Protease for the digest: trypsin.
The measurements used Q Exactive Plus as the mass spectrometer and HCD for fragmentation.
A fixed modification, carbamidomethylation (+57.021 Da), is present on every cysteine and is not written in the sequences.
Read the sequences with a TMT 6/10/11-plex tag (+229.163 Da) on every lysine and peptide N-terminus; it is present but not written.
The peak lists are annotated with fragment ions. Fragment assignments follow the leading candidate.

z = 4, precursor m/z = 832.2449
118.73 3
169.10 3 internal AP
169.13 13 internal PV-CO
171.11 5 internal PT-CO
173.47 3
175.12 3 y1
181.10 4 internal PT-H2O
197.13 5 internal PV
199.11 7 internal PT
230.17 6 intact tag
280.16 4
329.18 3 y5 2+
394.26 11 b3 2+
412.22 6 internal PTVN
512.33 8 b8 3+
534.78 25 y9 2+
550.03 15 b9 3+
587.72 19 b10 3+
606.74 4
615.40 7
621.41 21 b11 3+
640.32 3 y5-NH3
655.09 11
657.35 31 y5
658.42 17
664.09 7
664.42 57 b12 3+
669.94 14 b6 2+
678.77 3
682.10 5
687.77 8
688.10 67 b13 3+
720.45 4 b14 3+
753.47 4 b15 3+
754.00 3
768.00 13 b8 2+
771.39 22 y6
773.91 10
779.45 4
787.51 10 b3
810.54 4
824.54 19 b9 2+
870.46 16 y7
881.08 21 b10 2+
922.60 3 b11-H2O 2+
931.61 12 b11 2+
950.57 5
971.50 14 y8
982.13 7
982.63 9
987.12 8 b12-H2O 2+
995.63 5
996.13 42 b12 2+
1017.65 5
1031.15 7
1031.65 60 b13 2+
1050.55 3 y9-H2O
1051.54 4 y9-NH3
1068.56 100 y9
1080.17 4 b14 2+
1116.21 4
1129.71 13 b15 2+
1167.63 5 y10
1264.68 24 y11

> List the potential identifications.
AKEPPKPVILTEAPVPTVNPWAQR
Conf.: confident, 99%